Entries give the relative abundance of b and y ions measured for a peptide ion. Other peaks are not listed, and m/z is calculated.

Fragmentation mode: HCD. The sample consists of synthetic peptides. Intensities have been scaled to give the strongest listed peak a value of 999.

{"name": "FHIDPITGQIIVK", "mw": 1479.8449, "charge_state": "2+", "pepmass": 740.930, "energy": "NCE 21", "mz": [147.1128, 246.1812, 285.1346, 359.2653, 398.2187, 472.3493, 484.8106, 505.2587, 513.2456, 561.8007, 618.3428, 657.4294, 667.3956, 667.8770, 758.4771, 824.4301, 871.5612, 968.6139, 1009.5101, 1083.6409, 1122.5942, 1196.7249, 1235.6783, 1334.7467], "i": [66, 82, 999, 35, 573, 15, 16, 16, 681, 75, 52, 49, 288, 116, 64, 29, 19, 740, 24, 633, 76, 727, 86, 74], "annotation": ["y1", "y2", "b2", "y3", "b3", "y4", "y9(2+)", "b9(2+)", "b4", "b10(2+)", "b11(2+)", "y6", "y12(2+)", "b12(2+)", "y7", "b7", "y8", "y9", "b9", "y10", "b10", "y11", "b11", "b12"]}

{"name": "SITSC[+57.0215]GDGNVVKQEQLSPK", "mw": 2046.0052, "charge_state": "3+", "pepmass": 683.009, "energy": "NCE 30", "mz": [147.1128, 201.1234, 244.1656, 302.1711, 331.1976, 389.2031, 444.2816, 479.2718, 572.3402, 663.8724, 701.3828, 721.3859, 749.8966, 829.4414, 829.9120, 873.4280, 902.4307, 923.9518, 957.5364, 1056.6047, 1155.6732, 1498.7860, 1603.7380], "i": [139, 493, 426, 115, 191, 49, 45, 42, 51, 238, 66, 93, 495, 198, 644, 949, 41, 999, 188, 154, 38, 27, 32], "annotation": ["y1", "b2", "y2", "b3", "y3", "b4", "y4", "y8(2+)", "y5", "y12(2+)", "y6", "y13(2+)", "y14(2+)", "y7", "y15(2+)", "y16(2+)", "b17(2+)", "y17(2+)", "y8", "y9", "y10", "y14", "b15"]}

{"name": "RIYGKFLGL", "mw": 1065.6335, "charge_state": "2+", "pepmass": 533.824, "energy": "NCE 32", "mz": [132.1019, 189.1234, 302.2074, 309.6897, 383.2239, 433.2558, 439.7660, 468.2767, 490.2773, 618.3722, 765.4406, 878.5247, 935.5461], "i": [196, 355, 93, 68, 580, 105, 775, 196, 167, 999, 708, 168, 59], "annotation": ["y1", "y2", "y3", "b5(2+)", "b6(2+)", "b3", "b7(2+)", "b8(2+)", "b4", "b5", "b6", "b7", "b8"]}

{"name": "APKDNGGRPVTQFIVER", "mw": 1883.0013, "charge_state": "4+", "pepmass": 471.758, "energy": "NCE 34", "mz": [169.0972, 175.1190, 202.1186, 258.6606, 297.1921, 304.1616, 331.5139, 332.1949, 398.7067, 403.2299, 412.2191, 496.7672, 516.3140, 526.2620, 547.2911, 572.6444, 604.9954, 611.3204, 622.8591, 651.3699, 663.3824, 679.8806, 684.8546, 736.9020, 741.3966, 791.4410, 794.4155, 796.4060, 858.4630, 992.5272, 1088.6099, 1093.5748, 1221.6334], "i": [71, 326, 18, 28, 35, 182, 12, 8, 38, 999, 39, 168, 565, 32, 228, 30, 61, 400, 8, 25, 338, 34, 119, 59, 14, 23, 136, 26, 33, 15, 14, 10, 14], "annotation": ["b2", "y1", "y3(2+)", "y4(2+)", "b3", "y2", "b10(3+)", "y5(2+)", "b8(2+)", "y3", "b4", "b10(2+)", "y4", "b5", "b11(2+)", "y15(3+)", "y16(3+)", "b12(2+)", "y10(2+)", "y11(2+)", "y5", "y12(2+)", "b13(2+)", "y13(2+)", "b14(2+)", "y6", "y14(2+)", "b8", "y15(2+)", "b10", "y9", "b11", "b12"]}

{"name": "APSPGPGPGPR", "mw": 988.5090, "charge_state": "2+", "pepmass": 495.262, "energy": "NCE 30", "mz": [169.0972, 175.1190, 256.1292, 272.1717, 290.6637, 319.1745, 367.7008, 411.2169, 459.7432, 580.3202, 637.3416, 734.3944, 821.4265], "i": [293, 99, 262, 41, 155, 79, 999, 282, 330, 203, 201, 661, 394], "annotation": ["b2", "y1", "b3", "y2", "y6(2+)", "y7(2+)", "y8(2+)", "y9(2+)", "y10(2+)", "y6", "y7", "y8", "y9"]}

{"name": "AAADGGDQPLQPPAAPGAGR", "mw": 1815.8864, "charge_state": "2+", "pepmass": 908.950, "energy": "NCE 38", "mz": [143.0815, 175.1190, 329.1456, 386.1670, 457.2518, 528.2889, 558.2155, 686.2740, 696.3787, 793.4315, 921.4901, 1131.6270], "i": [63, 67, 35, 31, 292, 93, 59, 38, 111, 999, 80, 257], "annotation": ["b2", "y1", "b4", "b5", "y5", "y6", "b7", "b8", "y8", "y9", "y10", "y12"]}

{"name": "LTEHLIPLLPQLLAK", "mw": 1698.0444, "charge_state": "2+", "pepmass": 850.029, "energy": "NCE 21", "mz": [147.1128, 218.1499, 331.2340, 481.2405, 594.3246, 669.4294, 678.4423, 684.9161, 707.4086, 741.4581, 742.9636, 776.9767, 782.5134, 804.4614, 917.5455, 992.6503, 1030.6295, 1105.7344, 1218.8184, 1368.8250, 1552.9462], "i": [12, 28, 16, 76, 320, 107, 90, 46, 959, 43, 54, 30, 24, 10, 29, 999, 86, 251, 63, 12, 17], "annotation": ["y1", "y2", "y3", "b4", "b5", "y6", "y12(2+)", "b12(2+)", "b6", "b13(2+)", "y13(2+)", "b14(2+)", "y7", "b7", "b8", "y9", "b9", "y10", "y11", "b12", "b14"]}

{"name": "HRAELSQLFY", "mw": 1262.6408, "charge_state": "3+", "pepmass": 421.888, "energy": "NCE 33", "mz": [182.0812, 247.6271, 304.1692, 329.1496, 347.6852, 411.7145, 468.2565, 494.2470, 607.3311, 694.3631, 822.4217, 935.5057], "i": [994, 139, 290, 133, 249, 829, 108, 168, 258, 359, 999, 186], "annotation": ["y1", "b4(2+)", "b5(2+)", "y2", "b6(2+)", "b7(2+)", "b8(2+)", "b4", "b5", "b6", "b7", "b8"]}

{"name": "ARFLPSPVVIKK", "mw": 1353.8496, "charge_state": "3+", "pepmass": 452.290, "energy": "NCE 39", "mz": [147.1128, 228.1455, 275.2078, 293.1790, 336.6950, 342.2444, 375.2139, 388.2918, 434.7556, 487.3603, 488.2980, 585.3508, 586.4286, 672.3828, 683.4814, 770.5134, 868.5040], "i": [148, 156, 322, 32, 20, 57, 277, 154, 40, 233, 999, 18, 97, 370, 127, 22, 33], "annotation": ["y1", "b2", "y2", "b5(2+)", "b6(2+)", "y6(2+)", "b3", "y3", "b8(2+)", "y4", "b4", "b5", "y5", "b6", "y6", "y7", "b8"]}

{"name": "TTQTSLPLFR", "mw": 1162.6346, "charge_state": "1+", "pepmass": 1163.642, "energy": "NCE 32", "mz": [175.1190, 322.1874, 331.1612, 432.2089, 532.3242, 632.3250, 645.4083, 732.4403, 833.4880, 961.5466, 1062.5942], "i": [994, 199, 182, 164, 999, 129, 342, 216, 147, 142, 115], "annotation": ["y1", "y2", "b3", "b4", "y4", "b6", "y5", "y6", "y7", "y8", "y9"]}

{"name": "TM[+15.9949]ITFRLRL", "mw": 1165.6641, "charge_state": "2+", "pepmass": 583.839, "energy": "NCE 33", "mz": [132.1019, 249.0903, 288.2030, 352.7319, 362.1744, 401.2871, 403.2558, 459.7978, 518.2921, 533.3155, 766.3916, 805.5043], "i": [343, 999, 133, 162, 134, 332, 354, 454, 535, 165, 169, 307], "annotation": ["y1", "b2", "y2", "y5(2+)", "b3", "y3", "y6(2+)", "y7(2+)", "b8(2+)", "y8(2+)", "b6", "y6"]}

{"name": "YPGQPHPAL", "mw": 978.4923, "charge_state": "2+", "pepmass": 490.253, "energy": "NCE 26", "mz": [132.1019, 261.1234, 300.1918, 340.6612, 389.1876, 408.7218, 424.7061, 446.2034, 534.3035, 680.3151, 719.3835, 816.4363], "i": [43, 97, 364, 27, 32, 999, 144, 109, 184, 284, 355, 244], "annotation": ["y1", "b2", "y3", "b6(2+)", "b7(2+)", "y8(2+)", "b8(2+)", "b4", "y5", "b6", "y7", "y8"]}

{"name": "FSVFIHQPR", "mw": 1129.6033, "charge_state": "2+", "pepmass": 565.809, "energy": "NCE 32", "mz": [175.1190, 235.1077, 269.1483, 272.1717, 325.6903, 334.1761, 399.2245, 400.2303, 448.7587, 481.2445, 492.2747, 537.2892, 650.3733, 731.3875, 797.4417, 859.4461, 896.5101, 983.5421], "i": [126, 257, 174, 329, 127, 205, 349, 375, 290, 101, 210, 999, 551, 55, 717, 28, 197, 107], "annotation": ["y1", "b2", "y4(2+)", "y2", "y5(2+)", "b3", "y6(2+)", "y3", "y7(2+)", "b4", "y8(2+)", "y4", "y5", "b6", "y6", "b7", "y7", "y8"]}

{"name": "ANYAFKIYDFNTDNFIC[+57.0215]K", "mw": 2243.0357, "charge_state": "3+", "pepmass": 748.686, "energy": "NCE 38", "mz": [147.1128, 186.0873, 307.1435, 349.1506, 420.2275, 567.2960, 681.3389, 695.3511, 796.3658, 808.4352, 897.4135, 971.4985, 1011.4564, 1086.5255, 1158.5248, 1273.5518, 1436.6151, 1549.6991], "i": [194, 686, 999, 374, 227, 123, 211, 27, 160, 77, 143, 21, 69, 44, 36, 42, 48, 25], "annotation": ["y1", "b2", "y2", "b3", "y3", "y4", "y5", "b6", "y6", "b7", "y7", "b8", "y8", "b9", "y9", "y10", "y11", "y12"]}